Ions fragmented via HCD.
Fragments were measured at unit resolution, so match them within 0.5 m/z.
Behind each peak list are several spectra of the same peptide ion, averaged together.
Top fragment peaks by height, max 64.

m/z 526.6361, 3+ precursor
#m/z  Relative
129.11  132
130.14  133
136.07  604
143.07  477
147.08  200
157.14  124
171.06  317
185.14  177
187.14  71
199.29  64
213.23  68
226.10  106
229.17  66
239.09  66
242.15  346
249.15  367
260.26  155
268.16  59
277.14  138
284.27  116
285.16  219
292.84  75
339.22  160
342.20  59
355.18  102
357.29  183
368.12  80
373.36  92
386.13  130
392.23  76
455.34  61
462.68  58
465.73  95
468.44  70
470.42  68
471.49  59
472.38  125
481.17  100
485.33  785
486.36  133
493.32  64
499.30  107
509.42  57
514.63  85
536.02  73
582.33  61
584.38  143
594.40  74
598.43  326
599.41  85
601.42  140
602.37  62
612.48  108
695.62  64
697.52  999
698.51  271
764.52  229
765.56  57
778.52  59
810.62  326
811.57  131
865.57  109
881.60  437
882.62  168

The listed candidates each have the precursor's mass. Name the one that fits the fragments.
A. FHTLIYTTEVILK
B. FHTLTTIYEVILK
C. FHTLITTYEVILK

The peptide is FHTLITTYEVILK (C). In terms of matched b and y ions, the counts are 12 for A, 12 for B and 15 for C.

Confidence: 0.99
Peak annotations: 129.11 -> y1-H2O | 130.14 -> y1-NH3 | 136.07 -> Imm-Y | 143.07 -> b2^2+ | 147.08 -> y1 | 187.14 -> y3^2+ | 242.15 -> y2-H2O | 260.26 -> y2 | 285.16 -> b2 | 357.29 -> b6^2+ | 368.12 -> b3-H2O | 373.36 -> y3 | 386.13 -> b3 | 455.34 -> y4-NH3 | 472.38 -> y4 | 499.30 -> b4 | 584.38 -> y5-NH3 or a5 | 601.42 -> y5 | 602.37 -> y5 iso1 | 612.48 -> b5 | 764.52 -> y6 | 765.56 -> y6 iso1 | 865.57 -> y7